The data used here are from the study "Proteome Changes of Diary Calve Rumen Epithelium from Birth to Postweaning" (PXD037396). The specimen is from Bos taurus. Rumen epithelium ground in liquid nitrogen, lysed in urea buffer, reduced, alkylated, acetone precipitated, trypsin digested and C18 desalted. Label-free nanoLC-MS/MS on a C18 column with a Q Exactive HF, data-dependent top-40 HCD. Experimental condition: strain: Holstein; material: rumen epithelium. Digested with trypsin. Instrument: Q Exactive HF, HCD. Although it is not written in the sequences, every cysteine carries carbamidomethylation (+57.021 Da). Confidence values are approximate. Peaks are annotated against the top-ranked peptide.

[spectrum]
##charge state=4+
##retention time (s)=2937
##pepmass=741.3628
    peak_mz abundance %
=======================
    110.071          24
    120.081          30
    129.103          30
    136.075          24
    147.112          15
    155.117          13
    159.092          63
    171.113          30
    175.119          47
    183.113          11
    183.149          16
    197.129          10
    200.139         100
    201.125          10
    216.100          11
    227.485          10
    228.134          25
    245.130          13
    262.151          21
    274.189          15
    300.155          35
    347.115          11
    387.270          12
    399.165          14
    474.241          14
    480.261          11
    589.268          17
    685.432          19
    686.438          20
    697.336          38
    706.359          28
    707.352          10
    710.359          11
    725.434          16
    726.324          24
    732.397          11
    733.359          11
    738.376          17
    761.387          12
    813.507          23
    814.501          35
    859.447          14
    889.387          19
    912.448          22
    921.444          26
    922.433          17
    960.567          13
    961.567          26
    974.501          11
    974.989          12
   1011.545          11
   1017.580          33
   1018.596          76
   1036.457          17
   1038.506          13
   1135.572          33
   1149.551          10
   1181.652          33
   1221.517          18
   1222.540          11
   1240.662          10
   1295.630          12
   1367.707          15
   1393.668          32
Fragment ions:
imm H 110.071
imm F 120.081
imm Y 136.075
y1 175.119
a2 200.139
b2 228.134
y4 474.241
y5 589.268
y11 2+ 697.336
y6 726.324
y18 3+ 738.376
y12 2+ 761.387
y14 2+ 859.447
y7 889.387
y22 3+ 912.448
y16 2+ 974.501
y8 1036.457
y17 2+ 1038.506
y9 1149.551
y11 1393.668
Leading candidate: NIMDLYHQTEPVKPFLFYHDQNGR
Estimated confidence: 0.99
Elemental formula: C135H196N36O38S | Error: -0.4 ppm | Explained intensity: 37% | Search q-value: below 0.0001 | From protein: Interleukin-1 (IL36A, A0AAA9TVE5) | Residues: 110-133
Probably mixed in: LGEYGFQNALIVR [z=2] - b2 171.113, y2 274.189, b3 300.155, y3 387.270, y6 685.432, y8 960.567, y9 1017.580